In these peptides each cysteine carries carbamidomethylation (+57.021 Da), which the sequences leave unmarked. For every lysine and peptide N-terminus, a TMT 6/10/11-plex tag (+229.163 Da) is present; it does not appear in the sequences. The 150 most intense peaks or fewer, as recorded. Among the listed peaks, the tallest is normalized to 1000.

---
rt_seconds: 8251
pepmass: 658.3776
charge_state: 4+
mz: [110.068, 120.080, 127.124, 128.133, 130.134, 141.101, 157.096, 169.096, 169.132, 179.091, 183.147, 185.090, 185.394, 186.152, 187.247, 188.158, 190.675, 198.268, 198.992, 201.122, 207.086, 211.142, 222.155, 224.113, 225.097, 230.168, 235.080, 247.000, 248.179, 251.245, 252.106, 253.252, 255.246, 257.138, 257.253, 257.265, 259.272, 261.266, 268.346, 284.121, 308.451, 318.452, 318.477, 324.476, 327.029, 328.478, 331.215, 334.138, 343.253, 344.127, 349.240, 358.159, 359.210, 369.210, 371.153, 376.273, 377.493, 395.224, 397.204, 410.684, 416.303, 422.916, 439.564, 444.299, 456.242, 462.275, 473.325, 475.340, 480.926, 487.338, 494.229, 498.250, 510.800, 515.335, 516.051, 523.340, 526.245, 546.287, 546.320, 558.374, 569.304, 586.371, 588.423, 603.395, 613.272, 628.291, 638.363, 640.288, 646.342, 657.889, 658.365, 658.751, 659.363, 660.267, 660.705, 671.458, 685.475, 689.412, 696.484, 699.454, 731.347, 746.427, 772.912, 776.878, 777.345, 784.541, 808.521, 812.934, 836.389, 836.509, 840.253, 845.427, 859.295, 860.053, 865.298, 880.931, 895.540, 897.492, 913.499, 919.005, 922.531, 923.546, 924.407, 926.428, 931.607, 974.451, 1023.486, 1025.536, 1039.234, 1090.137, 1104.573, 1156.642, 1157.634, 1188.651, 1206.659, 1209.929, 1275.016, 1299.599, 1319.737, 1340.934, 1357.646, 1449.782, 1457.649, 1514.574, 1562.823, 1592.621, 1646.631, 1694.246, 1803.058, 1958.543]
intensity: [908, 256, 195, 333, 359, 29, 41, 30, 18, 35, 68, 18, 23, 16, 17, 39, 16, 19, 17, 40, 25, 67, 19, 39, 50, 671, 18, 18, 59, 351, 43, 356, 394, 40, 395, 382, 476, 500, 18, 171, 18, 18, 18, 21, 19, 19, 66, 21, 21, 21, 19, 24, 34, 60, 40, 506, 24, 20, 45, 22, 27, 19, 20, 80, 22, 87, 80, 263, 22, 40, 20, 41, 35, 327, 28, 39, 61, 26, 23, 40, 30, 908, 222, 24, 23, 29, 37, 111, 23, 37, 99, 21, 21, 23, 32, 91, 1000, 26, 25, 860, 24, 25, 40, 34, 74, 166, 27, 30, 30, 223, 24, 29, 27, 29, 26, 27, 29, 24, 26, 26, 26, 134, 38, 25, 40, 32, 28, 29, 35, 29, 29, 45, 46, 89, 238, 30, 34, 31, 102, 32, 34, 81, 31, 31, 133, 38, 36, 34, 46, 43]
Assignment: TIAALHSPADLENHFVPLVK
Confidence: 0.99
Other possibilities: none found
Modified residues: only the fixed ones; Elemental formula: C116[13C]8H198N28[15N]2O32; Precursor mass error: -7.0 ppm; Bond coverage: 18 of 19; Source protein: Serine/threonine-protein phosphatase 2A regulatory subunit A (MGAL_10B028679, A0A8B6HB25); Position in protein: 115-134; Neutral mass: 2629.481 Da; Residues the ladder does not order: E12-N13
Peak labels: y1 = 376.273 | y2 = 475.340 | y3 = 588.423 | y4 = 685.475 | y5 = 784.541 | y6 = 931.607 | b1 = 331.215 | b2 = 444.299 | b3 = 515.335 | b4 = 586.371 | b5 = 699.454 | b6 = 836.509 | b7 = 923.546 | b7²⁺ = 462.275 | b8²⁺ = 510.800 | b9²⁺ = 546.320 | b10 = 1206.659 | b11 = 1319.737 | b13 = 1562.823 | b10-H2O = 1188.651 | b13-H2O²⁺ = 772.912 | a2 = 416.303 | a3 = 487.338 | a4 = 558.374 | a5 = 671.458 | a6 = 808.521 | internal-PA-CO = 141.101 | internal-SP-CO = 157.096 | internal-PA = 169.096 | internal-PL-CO = 183.147 | internal-SP = 185.090 | internal-HS-H2O = 207.086 | internal-PL = 211.142 | internal-NH-CO = 224.113 | internal-HS = 225.097 | internal-NH = 252.106 | internal-PAD = 284.121 | internal-DLE = 358.159 | internal-SPAD = 371.153 | internal-PADL = 397.204 | internal-LENH = 494.229 | internal-PADLE = 526.245 | internal-PADLEN = 640.288 | imm H = 110.068 | imm F = 120.080 | whole tag = 230.168 | tag reporter = 127.124 | tag reporter = 128.133 | tag reporter = 130.134

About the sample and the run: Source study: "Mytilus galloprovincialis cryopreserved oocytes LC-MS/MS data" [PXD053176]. Source species: Mytilus galloprovincialis. Sample conditions: material: oocytes; multiplexed conditions: seawater control, DMSO 1.5 M, ethylene glycol 1.5 M, each cryoprotectant with flash freezing or monitored slow freezing; fraction: 7. The proteins had been digested by trypsin. The experiment used LTQ Orbitrap Elite as its mass spectrometer.